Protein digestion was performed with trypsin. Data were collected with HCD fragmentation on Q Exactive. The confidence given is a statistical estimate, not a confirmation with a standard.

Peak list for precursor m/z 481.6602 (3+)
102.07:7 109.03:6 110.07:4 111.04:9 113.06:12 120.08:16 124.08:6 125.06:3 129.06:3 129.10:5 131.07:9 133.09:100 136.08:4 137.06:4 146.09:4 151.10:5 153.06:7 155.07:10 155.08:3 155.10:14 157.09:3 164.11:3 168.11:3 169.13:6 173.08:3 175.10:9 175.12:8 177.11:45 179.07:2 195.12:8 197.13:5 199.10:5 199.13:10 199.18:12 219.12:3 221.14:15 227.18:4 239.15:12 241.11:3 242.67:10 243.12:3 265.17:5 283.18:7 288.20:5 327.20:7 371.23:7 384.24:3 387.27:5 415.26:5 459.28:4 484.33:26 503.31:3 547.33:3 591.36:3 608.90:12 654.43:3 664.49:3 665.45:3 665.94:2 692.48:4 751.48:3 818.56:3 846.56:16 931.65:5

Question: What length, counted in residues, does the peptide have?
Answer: Peptide length = 13 residues.

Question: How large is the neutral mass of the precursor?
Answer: Multiplying (m/z − 1.00728) by 3 gives a neutral mass of 1441.959 Da.

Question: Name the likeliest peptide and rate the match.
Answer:
- LIVRPLPGLPVIR [99%]

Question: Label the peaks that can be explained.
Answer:
  484.33 y4
  846.56 b8
  608.90 y11^2+
  199.18 a2
  242.67 y4^2+
  175.12 y1
  387.27 y3
  288.20 y2
  227.18 b2
  692.48 b6
  818.56 a8
  751.48 y7
  665.45 y12^2+
  664.49 a6
  654.43 y6

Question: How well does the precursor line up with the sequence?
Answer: With a calculated m/z of 481.6572, the error comes to +6.3 ppm.

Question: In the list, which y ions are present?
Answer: y1, y2, y3, y4, y6, y7, y11 and y12.